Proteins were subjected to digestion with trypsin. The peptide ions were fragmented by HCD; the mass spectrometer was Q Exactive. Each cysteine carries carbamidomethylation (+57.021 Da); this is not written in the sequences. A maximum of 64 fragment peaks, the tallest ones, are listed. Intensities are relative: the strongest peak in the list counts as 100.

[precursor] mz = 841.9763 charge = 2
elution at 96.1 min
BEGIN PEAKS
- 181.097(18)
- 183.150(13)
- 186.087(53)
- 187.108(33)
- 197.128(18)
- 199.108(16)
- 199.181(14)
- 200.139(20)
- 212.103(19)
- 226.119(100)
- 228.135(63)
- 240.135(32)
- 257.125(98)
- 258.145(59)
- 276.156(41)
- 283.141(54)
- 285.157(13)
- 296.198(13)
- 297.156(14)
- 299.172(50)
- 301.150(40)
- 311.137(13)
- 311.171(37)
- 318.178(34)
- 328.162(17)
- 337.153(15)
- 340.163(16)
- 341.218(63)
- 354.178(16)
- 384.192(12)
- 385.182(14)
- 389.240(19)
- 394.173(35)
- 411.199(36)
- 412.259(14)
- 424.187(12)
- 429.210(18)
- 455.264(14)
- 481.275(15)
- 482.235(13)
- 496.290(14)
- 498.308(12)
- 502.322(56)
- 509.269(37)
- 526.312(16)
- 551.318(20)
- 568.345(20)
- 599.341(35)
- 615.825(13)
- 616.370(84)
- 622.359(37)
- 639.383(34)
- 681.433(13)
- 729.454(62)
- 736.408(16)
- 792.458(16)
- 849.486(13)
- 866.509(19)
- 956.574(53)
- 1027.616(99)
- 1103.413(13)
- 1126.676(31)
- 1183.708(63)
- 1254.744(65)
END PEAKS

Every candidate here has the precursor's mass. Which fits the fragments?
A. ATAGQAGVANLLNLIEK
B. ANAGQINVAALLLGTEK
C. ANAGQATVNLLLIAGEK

A fits best.

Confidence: 99%
Fragment ions: y2+ 276.156, y3+ 389.240, y4+ 502.322, y5+ 616.370, y6+ 729.454, y8+ 956.574, y9+ 1027.616, y10+ 1126.676, y11+ 1183.708, y12+ 1254.744, b4+ 301.150, b5+ 429.210, y2-H2O+ 258.145, y5-NH3+ 599.341, b3-H2O+ 226.119, b4-H2O+ 283.141, b5-H2O+ 411.199, b6-H2O+ 482.235, int. GQ 186.087, int. NL-CO 200.139, int. NL 228.135, int. AGQ 257.125, int. VAN 285.157, int. ANL 299.172, int. AGQA 328.162, int. NLL 341.218, int. ANLL 412.259, int. NLLN 455.264